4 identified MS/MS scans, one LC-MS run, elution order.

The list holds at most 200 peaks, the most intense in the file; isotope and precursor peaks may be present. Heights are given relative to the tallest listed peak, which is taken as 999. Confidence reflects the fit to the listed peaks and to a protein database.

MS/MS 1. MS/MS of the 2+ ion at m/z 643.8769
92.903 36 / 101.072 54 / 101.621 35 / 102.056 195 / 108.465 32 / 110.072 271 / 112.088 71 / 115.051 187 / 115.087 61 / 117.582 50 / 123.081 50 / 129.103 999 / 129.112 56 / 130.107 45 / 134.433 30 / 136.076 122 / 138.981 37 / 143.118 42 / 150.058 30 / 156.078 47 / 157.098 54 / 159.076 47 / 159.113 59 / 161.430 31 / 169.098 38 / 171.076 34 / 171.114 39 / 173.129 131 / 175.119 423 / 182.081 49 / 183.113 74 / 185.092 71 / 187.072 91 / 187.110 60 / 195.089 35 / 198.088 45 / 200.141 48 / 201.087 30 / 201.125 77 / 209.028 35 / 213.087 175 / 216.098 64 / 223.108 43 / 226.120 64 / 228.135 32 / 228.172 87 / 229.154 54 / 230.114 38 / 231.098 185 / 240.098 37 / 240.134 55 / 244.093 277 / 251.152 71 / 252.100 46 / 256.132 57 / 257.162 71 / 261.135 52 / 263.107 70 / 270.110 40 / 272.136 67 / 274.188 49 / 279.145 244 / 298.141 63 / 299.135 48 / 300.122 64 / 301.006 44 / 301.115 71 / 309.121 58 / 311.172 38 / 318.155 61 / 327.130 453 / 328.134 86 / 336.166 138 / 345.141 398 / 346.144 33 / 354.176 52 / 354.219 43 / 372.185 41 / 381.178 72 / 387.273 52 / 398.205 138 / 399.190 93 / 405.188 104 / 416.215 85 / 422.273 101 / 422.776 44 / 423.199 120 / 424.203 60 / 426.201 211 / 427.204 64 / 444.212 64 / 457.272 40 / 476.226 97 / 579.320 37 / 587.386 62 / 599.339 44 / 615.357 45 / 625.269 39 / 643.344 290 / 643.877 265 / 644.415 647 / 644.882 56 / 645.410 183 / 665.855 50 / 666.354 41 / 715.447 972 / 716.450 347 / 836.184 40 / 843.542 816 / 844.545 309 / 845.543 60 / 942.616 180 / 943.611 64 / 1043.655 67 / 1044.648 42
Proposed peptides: {"GGETVKAGSIIVR": "99%"}
Mods: none
Elemental formula: C55H99N17O18
Theoretical neutral mass: 1285.7354 Da
Precursor error: +3.0 ppm
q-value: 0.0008
Fragment assignments: 175.12 -> y_1, 274.19 -> y_2, 387.27 -> y_3, 587.39 -> y_5, 715.45 -> y_7, 843.54 -> y_8, 422.27 -> y_8 2+, 942.62 -> y_9, 1043.66 -> y_10, 615.36 -> y_12 2+, 115.05 -> b_2, 244.09 -> b_3, 345.14 -> b_4, 444.21 -> b_5, 257.16 -> y_2-NH3, 327.13 -> b_4-H2O, 426.20 -> b_5-H2O, 216.10 -> a_3, 416.22 -> a_5, 643.88 -> precursor 2+, 159.08 -> int GE-CO, 173.13 -> int TV-CO, 183.11 -> int TV-H2O, 187.07 -> int GE, 200.14 -> int KA, 201.13 -> int TV, 213.09 -> int ET-H2O, 228.17 -> int VK, 231.10 -> int ET, 102.06 -> imm E, 112.09 -> imm R-NH3, 328.13 -> b_4-H2O M+1, 346.14 -> b_4 M+1, 422.78 -> y_8 2+ M+1, 427.20 -> b_5-H2O M+1, 716.45 -> y_7 M+1, 844.55 -> y_8 M+1, 845.54 -> y_8 M+2

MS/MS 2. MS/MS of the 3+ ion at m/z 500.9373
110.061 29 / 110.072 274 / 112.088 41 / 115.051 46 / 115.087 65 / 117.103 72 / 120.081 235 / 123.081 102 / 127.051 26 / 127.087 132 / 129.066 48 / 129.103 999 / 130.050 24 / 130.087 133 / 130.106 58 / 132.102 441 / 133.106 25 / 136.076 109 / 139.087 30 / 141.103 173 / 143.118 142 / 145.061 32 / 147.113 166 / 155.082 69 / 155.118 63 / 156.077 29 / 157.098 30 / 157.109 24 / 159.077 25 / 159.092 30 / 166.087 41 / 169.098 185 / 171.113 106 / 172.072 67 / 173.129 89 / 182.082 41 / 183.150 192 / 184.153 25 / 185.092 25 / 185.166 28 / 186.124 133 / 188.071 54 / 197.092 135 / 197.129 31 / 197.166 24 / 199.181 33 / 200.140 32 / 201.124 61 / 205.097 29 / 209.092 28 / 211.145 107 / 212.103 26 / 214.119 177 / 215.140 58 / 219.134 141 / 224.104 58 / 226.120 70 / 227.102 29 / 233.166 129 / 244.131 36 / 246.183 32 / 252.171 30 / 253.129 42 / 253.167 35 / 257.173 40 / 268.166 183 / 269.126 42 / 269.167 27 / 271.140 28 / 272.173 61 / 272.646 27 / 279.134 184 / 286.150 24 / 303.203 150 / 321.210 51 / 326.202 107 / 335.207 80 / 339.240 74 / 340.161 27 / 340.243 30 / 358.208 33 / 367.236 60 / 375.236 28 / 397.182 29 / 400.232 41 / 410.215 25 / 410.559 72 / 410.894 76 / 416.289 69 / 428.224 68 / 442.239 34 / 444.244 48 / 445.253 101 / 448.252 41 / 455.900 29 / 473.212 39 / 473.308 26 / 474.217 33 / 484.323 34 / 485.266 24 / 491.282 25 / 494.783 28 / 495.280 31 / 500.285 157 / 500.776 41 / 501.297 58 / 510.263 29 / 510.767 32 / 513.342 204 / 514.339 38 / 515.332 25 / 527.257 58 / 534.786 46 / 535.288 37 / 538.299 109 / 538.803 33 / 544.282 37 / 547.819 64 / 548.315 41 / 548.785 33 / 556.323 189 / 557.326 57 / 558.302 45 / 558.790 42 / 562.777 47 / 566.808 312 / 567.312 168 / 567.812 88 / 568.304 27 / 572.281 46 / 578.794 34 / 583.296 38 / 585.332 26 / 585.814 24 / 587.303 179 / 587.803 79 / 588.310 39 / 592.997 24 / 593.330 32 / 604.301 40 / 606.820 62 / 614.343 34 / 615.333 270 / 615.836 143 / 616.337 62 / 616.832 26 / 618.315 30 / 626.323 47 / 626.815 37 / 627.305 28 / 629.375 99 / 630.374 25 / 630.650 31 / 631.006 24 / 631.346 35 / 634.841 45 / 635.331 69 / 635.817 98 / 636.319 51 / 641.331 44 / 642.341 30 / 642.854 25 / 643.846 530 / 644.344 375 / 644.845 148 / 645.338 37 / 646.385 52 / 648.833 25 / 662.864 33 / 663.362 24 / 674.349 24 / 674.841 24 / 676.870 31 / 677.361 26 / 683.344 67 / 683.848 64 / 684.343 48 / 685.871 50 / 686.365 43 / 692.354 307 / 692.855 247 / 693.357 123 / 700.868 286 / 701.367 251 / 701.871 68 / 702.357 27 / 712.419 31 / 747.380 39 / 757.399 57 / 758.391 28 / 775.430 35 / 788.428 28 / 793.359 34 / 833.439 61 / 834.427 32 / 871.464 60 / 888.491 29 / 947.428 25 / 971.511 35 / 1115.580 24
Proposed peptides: {"VNGPGSGRESAIRSL picked at isotope +1": "98%"}
Mods: none
Elemental formula: C61H106N22O22
Theoretical neutral mass: 1498.7852 Da
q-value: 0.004
Fragment assignments: 132.10 -> y_1, 219.13 -> y_2, 375.24 -> y_3, 646.39 -> y_6, 775.43 -> y_7, 494.78 -> y_9 2+, 538.30 -> y_10 2+, 566.81 -> y_11 2+, 615.33 -> y_12 2+, 410.56 -> y_12 3+, 643.85 -> y_13 2+, 700.87 -> y_14 2+, 214.12 -> b_2, 271.14 -> b_3, 641.33 -> b_13 2+, 201.12 -> y_2-H2O, 358.21 -> y_3-NH3, 1115.58 -> y_11-NH3, 606.82 -> y_12-NH3 2+, 634.84 -> y_13-H2O 2+, 635.33 -> y_13-NH3 2+, 692.35 -> y_14-NH3 2+, 197.09 -> b_2-NH3, 253.13 -> b_3-H2O, 186.12 -> a_2, 212.10 -> int GPG, 269.13 -> int NGP, 112.09 -> imm R-NH3, 133.11 -> y_1 M+1, 410.89 -> y_12 3+ M+1, 538.80 -> y_10 2+ M+1, 567.31 -> y_11 2+ M+1, 567.81 -> y_11 2+ M+2, 615.84 -> y_12 2+ M+1, 616.34 -> y_12 2+ M+2, 644.34 -> y_13 2+ M+1, 644.85 -> y_13 2+ M+2, 692.86 -> y_14-NH3 2+ M+1, 693.36 -> y_14-NH3 2+ M+2, 701.37 -> y_14 2+ M+1, 701.87 -> y_14 2+ M+2

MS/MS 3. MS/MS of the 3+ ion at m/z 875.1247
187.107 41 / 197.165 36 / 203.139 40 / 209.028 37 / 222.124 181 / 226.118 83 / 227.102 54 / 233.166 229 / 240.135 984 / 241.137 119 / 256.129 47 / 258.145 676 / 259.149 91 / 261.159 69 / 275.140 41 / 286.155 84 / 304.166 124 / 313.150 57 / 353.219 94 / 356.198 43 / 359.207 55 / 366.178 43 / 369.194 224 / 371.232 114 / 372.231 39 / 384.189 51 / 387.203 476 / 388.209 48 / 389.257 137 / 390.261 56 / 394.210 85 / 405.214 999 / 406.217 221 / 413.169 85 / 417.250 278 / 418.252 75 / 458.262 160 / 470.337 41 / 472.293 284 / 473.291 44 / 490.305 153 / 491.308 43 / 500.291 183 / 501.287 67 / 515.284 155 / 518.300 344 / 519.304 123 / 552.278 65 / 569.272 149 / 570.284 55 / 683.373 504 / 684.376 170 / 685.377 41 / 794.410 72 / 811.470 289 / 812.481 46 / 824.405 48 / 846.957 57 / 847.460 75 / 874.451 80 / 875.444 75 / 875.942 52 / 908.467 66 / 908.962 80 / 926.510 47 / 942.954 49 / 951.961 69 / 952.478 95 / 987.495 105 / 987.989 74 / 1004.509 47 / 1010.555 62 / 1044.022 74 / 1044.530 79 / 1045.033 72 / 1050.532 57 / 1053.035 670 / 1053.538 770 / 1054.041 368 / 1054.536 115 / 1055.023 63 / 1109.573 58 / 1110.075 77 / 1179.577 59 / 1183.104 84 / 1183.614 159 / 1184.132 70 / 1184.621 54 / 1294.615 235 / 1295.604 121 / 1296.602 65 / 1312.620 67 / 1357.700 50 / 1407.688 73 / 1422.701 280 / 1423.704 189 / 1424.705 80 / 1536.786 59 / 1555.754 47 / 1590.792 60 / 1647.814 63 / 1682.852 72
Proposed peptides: {"EKFIPEADRPKQQEDKPAGPASAL picked at isotope +1": "99%"}
Mods: none
Elemental formula: C115H184N32O38
Theoretical neutral mass: 2621.3449 Da
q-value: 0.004
Fragment assignments: 203.14 -> y_2, 458.26 -> y_5, 515.28 -> y_6, 683.37 -> y_8, 811.47 -> y_9, 846.96 -> y_16 2+, 1004.51 -> y_19 2+, 1053.04 -> y_20 2+, 1109.57 -> y_21 2+, 1183.10 -> y_22 2+, 258.15 -> b_2, 405.21 -> b_3, 518.30 -> b_4, 1183.61 -> b_10, 1294.62 -> y_13-NH3, 1044.02 -> y_20-H2O 2+, 240.14 -> b_2-H2O, 387.20 -> b_3-H2O, 500.29 -> b_4-H2O, 490.31 -> a_4, 226.12 -> int PAG, 227.10 -> int PE, 233.17 -> int FI-CO, 256.13 -> int PAS, 261.16 -> int FI, 313.15 -> int GPAS, 389.26 -> int KFI, 394.21 -> int PAGPA, 413.17 -> int PEAD, 569.27 -> int PEADR, 241.14 -> b_2-H2O M+1, 259.15 -> b_2 M+1, 388.21 -> b_3-H2O M+1, 390.26 -> int KFI M+1, 406.22 -> b_3 M+1, 491.31 -> a_4 M+1, 519.30 -> b_4 M+1, 684.38 -> y_8 M+1, 685.38 -> y_8 M+2, 812.48 -> y_9 M+1, 847.46 -> y_16 2+ M+1, 1044.53 -> y_20-H2O 2+ M+1, 1045.03 -> y_20-H2O 2+ M+2, 1053.54 -> y_20 2+ M+1, 1054.04 -> y_20 2+ M+2, 1054.54 -> y_20 2+ M+3, 1110.08 -> y_21 2+ M+1, 1184.62 -> b_10 M+1

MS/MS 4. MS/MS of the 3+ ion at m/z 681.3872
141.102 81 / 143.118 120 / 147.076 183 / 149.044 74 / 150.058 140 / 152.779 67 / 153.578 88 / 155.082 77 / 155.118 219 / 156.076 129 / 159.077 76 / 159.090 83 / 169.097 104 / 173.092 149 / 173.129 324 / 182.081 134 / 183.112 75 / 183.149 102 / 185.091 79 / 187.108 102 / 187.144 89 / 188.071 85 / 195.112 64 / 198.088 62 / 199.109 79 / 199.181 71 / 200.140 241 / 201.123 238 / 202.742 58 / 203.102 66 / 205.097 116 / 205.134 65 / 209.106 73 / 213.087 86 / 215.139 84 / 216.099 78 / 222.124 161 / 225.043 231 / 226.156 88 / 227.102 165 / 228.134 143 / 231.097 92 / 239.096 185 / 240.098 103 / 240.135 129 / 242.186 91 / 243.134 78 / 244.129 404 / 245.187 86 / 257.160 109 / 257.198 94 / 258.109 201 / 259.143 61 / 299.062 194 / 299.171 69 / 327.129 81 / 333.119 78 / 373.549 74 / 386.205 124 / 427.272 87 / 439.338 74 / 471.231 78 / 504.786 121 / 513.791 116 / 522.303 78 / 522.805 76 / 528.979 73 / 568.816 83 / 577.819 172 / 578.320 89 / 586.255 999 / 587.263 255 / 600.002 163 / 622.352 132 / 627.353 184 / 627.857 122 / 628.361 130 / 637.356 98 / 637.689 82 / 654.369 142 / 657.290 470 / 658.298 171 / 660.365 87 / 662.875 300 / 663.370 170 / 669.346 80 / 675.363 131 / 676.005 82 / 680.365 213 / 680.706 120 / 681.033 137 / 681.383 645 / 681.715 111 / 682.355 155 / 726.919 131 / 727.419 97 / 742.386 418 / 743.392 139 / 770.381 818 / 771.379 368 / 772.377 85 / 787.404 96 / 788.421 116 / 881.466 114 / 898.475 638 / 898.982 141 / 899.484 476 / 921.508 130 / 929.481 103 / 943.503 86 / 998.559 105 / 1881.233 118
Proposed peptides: {"RAENDALKKQVAKQESLL picked at isotope +1": "99%"}
Mods: none
Elemental formula: C87H153N27O29
Theoretical neutral mass: 2040.1328 Da
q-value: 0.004
Fragment assignments: 245.19 -> y_2, 471.23 -> b_4, 586.26 -> b_5, 657.29 -> b_6, 770.38 -> b_7, 898.48 -> b_8, 513.79 -> b_9 2+, 577.82 -> b_10 2+, 627.35 -> b_11 2+, 662.88 -> b_12 2+, 726.92 -> b_13 2+, 998.56 -> y_9-NH3, 504.79 -> b_9-H2O 2+, 568.82 -> b_10-H2O 2+, 742.39 -> a_7, 299.17 -> int QVA, 386.21 -> int KQE, 578.32 -> b_10 2+ M+1, 587.26 -> b_5 M+1, 627.86 -> b_11 2+ M+1, 628.36 -> b_11 2+ M+2, 658.30 -> b_6 M+1, 727.42 -> b_13 2+ M+1, 743.39 -> a_7 M+1, 771.38 -> b_7 M+1, 772.38 -> b_7 M+2, 899.48 -> b_8 M+1

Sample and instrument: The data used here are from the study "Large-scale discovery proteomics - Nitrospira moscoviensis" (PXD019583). Biological source: Nitrospira moscoviensis. Sample details: strain: M-1; genome: NZ_CP011801.1; material: cells; medium: NOB mineral salts medium with nitrite; setting: membrane bioreactor, steady state; extract: membrane protein fraction (DDM solubilised). Enzymatic digestion was performed using chymotrypsin. The instrument used was Q Exactive.